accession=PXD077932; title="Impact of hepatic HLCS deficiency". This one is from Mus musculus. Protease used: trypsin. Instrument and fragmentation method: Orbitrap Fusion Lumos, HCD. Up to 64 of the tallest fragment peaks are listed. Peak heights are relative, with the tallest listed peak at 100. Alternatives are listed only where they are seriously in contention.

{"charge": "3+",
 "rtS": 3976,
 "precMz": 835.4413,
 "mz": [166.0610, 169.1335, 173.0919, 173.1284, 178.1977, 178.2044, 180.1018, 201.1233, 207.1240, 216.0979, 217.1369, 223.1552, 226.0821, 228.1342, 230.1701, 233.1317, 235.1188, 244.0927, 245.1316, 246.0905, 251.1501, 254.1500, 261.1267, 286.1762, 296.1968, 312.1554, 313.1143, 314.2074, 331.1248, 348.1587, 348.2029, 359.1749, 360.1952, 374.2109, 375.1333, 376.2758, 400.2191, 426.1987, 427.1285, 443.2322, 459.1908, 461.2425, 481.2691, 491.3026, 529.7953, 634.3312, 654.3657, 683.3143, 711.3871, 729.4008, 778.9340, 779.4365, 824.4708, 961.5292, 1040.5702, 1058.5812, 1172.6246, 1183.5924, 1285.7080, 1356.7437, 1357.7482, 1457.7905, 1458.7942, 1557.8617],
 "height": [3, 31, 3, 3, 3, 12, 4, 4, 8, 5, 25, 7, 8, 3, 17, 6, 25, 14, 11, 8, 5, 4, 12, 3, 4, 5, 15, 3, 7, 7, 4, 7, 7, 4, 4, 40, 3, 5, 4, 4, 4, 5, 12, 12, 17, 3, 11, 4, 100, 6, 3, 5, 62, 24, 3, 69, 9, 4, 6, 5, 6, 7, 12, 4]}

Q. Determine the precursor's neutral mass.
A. The calculation (m/z − 1.00728) × 3 returns 2503.302 Da.

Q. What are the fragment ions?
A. 376.2758 y1, 491.3026 y2, 654.3657 y3, 711.3871 y4, 824.4708 y5, 961.5292 y6, 481.2691 y6^2+, 1058.5812 y7, 529.7953 y7^2+, 1172.6246 y8, 1285.7080 y9, 1356.7437 y10, 1457.7905 y11, 729.4008 y11^2+, 778.9340 y12^2+, 245.1316 b2, 359.1749 b3, 1040.5702 y7-H2O, 217.1369 a2, 173.0919 int(TA), 173.1284 int(SL-CO), 201.1233 int(SL), 207.1240 int(PH-CO), 216.0979 int(NE-CO), 223.1552 int(HI-CO), 226.0821 int(NE-H2O), 228.1342 int(LN), 233.1317 int(LM[Oxidation]-CO), 235.1188 int(PH), 244.0927 int(NE), 246.0905 int(MN), 251.1501 int(HI), 261.1267 int(LM[Oxidation]), 286.1762 int(TAL), 296.1968 int(LVT-H2O), 313.1143 int(NES-H2O), 314.2074 int(LVT), 331.1248 int(NES), 348.1587 int(SLM[Oxidation]), 348.2029 int(PHI), 360.1952 int(M[Oxidation]LV), 374.2109 int(LM[Oxidation]L), 375.1333 int(MNE), 400.2191 int(TALN), 461.2425 int(SLM[Oxidation]L), 683.3143 int(PHIGYD), 230.1701 cleaved tag, 779.4365 y12^2+ M+1, 1357.7482 y10 M+1, 1458.7942 y11 M+1

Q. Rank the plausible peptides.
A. LMNESLM[Oxidation]LVTALNPHIGYDK[TMT6plex] (confidence 90%); alternatively LM[Oxidation]NESLMLVTALNPHIGYDK[TMT6plex] (confidence 5%)
Too few site-determining ions to place the modification firmly.

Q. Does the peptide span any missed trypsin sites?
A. Zero.